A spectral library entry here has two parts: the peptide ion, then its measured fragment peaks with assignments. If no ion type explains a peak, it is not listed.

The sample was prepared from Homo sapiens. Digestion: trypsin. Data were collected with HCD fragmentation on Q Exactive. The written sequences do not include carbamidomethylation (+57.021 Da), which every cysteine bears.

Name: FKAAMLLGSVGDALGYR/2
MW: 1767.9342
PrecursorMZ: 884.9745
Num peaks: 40
104.053 3 immonium M
120.081 5 immonium F
175.119 6 y1+
259.144 2 b2-NH3+
271.176 3 int. KAA
274.122 11 int. AAM
276.170 16 b2+
316.169 3 int. AML
329.197 5 b3-H2O+
347.207 11 b3+
387.206 9 int. AAML
390.249 2 a4+
395.203 5 y3+
402.216 4 int. KAAM
418.244 7 b4+
508.287 2 y4+
549.284 10 b5+
579.324 32 y5+
634.373 4 a6+
662.368 16 b6+
694.350 3 y6+
747.457 4 a7+
751.371 17 y7+
775.452 12 b7+
811.438 4 y16++
832.473 3 b8+
850.439 11 y8+
875.967 2 prec-H2O++
919.507 2 b9+
937.471 18 y9+
976.482 3 y10-H2O+
977.471 2 y10-NH3+
994.492 100 y10+
1018.572 2 b10+
1089.564 2 y11-H2O+
1107.576 72 y11+
1220.661 48 y12+
1351.702 32 y13+
1422.739 23 y14+
1493.775 39 y15+
Chance of being right: 99%